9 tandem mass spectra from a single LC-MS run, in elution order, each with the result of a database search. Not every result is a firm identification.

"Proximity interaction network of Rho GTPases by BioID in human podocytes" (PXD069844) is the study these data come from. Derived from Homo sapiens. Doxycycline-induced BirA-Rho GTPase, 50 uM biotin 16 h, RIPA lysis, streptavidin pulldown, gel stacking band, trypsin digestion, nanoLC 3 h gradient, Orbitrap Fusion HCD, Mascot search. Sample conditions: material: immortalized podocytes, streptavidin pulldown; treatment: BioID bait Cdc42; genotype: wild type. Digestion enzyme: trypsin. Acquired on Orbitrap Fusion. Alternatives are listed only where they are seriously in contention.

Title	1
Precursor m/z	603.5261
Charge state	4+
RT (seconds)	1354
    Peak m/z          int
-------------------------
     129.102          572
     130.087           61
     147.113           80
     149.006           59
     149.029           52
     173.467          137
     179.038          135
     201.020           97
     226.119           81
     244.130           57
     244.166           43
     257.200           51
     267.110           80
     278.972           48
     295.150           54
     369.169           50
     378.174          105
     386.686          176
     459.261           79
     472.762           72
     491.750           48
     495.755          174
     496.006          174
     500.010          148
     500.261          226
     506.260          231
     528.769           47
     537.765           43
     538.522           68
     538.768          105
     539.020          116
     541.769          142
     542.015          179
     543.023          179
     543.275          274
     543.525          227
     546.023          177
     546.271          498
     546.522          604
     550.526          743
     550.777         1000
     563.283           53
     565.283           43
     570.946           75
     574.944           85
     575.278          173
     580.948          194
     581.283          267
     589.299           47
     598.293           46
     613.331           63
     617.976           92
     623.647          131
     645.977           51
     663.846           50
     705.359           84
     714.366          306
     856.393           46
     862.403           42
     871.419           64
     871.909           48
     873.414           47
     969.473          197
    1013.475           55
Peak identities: -
Sequence: unassigned

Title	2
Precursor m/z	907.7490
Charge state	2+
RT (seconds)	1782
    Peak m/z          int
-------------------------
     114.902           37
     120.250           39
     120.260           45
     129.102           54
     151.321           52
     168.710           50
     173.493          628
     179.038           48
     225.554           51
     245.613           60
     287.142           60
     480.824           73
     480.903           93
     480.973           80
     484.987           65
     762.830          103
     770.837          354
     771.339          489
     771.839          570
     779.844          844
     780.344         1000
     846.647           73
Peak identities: -
Sequence: unassigned

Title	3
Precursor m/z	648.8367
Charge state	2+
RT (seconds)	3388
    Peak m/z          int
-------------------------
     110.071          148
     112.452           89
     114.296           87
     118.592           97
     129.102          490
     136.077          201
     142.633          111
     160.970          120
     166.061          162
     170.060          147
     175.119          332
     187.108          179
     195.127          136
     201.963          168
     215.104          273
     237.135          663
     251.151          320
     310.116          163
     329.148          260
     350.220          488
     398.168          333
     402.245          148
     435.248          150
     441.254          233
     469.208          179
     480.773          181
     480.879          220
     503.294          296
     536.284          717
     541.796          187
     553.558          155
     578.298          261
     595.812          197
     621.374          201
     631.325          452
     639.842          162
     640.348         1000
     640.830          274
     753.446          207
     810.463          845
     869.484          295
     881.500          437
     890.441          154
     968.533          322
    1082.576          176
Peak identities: -
Sequence: none found

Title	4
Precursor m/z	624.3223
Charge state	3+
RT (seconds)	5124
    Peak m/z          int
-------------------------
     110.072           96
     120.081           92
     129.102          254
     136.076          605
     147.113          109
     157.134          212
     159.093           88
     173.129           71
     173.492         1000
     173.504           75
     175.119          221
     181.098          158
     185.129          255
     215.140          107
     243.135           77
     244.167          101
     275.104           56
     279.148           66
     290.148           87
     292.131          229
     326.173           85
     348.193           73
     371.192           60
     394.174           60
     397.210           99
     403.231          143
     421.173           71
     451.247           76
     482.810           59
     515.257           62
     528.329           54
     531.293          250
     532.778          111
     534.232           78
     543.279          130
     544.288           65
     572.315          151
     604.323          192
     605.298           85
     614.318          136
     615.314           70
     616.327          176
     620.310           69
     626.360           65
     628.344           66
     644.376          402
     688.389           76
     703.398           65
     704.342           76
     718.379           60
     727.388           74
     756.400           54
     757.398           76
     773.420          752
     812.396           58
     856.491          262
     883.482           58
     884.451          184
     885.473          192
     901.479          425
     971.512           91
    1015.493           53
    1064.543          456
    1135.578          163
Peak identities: -
Sequence: not identified
Several fragments fit a peptide of similar m/z: LAYQELQIDR [z=2] - 175.119 -> y1, 185.129 -> b2, 290.148 -> y2, 348.193 -> b3, 403.231 -> y3, 644.376 -> y5, 718.379 -> b6, 773.420 -> y6, 901.479 -> y7, 1064.543 -> y8, 1135.578 -> y9

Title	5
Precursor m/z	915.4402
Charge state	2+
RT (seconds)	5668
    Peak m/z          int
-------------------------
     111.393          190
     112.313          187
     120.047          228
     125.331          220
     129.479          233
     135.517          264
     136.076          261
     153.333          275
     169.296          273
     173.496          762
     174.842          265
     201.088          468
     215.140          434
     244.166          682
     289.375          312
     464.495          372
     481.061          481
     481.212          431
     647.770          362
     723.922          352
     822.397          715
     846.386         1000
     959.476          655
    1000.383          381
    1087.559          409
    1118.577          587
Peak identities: -
Sequence: no confident match

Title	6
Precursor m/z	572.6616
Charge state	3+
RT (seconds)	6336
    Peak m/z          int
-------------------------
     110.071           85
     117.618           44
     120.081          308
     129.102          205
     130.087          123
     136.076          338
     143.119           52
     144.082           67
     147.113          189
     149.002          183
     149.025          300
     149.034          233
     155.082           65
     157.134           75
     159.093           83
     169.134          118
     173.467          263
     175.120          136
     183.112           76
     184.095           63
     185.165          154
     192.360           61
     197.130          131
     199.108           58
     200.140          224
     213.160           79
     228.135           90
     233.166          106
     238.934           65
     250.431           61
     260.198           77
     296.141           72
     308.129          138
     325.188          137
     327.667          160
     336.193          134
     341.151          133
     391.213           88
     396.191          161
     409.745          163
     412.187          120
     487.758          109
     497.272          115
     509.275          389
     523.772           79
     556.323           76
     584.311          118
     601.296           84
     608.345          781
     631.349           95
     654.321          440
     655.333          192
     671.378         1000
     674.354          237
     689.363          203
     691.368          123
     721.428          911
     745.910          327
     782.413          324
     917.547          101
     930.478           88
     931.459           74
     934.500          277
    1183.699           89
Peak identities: -
Sequence: no reliable match

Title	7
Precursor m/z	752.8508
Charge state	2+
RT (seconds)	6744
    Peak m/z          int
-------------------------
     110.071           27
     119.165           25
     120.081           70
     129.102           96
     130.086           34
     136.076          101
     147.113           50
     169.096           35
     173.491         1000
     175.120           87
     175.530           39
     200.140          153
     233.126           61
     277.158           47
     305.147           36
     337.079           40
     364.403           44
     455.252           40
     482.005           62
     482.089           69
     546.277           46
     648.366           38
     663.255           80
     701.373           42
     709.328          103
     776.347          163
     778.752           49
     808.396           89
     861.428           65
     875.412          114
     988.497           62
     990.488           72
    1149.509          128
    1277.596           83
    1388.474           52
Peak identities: -
Sequence: none found

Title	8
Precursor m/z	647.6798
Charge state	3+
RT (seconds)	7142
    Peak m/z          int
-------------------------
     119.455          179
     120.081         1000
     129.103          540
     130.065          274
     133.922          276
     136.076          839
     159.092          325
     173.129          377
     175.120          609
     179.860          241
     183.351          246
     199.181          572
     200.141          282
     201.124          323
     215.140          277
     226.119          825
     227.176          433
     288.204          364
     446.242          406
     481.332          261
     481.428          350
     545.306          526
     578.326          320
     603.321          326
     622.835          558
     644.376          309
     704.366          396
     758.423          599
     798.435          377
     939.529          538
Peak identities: 175.120 -> y1 +R, 288.204 -> y2 +L, 545.306 -> y4 +QE, 644.376 -> y5 +V, 758.423 -> y6 +N, 215.140 -> b2 +LT, 603.321 -> b5 +YPQ, 136.076 -> imm Y, 159.092 -> imm W
Sequence: LTYPQPVTPWNVQELR 90%
Modifications: none
Protein: DNA-directed RNA polymerase I subunit RPA1 (POLR1A, O95602)
Organism: Homo sapiens

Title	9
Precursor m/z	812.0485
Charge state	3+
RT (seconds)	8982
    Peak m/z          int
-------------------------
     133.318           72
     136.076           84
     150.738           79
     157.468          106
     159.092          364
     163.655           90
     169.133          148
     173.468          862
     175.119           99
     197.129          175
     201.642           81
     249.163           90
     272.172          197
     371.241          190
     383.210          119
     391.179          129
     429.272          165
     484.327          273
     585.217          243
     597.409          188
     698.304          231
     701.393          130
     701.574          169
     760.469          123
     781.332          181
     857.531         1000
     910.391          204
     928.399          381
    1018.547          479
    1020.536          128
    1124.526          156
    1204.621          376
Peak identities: -
Sequence: no confident match